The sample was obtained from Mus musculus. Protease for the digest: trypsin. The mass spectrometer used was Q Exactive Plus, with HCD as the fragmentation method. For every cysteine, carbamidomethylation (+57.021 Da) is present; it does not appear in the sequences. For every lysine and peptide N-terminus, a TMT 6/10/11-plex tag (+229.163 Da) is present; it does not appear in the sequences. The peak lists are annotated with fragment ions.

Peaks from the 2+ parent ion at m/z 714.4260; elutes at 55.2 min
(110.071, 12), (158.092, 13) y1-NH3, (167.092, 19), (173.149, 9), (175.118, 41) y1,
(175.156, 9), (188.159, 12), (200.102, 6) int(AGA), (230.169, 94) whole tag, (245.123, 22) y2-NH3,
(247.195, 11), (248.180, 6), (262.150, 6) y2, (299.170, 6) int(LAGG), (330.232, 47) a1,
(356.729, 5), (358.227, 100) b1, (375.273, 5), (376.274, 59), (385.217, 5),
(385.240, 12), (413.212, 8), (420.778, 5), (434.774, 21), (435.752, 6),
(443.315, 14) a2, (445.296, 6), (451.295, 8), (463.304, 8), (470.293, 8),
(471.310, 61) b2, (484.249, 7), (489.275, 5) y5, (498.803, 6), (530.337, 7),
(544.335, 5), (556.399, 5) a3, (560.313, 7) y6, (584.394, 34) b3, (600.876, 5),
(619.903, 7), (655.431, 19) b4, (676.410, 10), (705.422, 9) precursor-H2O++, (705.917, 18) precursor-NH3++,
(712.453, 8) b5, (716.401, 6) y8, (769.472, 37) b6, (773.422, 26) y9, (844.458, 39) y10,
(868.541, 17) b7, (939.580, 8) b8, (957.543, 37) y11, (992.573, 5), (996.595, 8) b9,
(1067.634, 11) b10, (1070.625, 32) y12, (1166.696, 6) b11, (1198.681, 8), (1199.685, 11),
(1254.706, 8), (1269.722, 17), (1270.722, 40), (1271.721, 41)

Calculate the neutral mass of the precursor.
Using (m/z − 1.00728) × 2, the mass is 1426.837 Da.

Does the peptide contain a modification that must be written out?
Nope.

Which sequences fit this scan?
#1 QLLAGGVAGAVSR - secure, 99%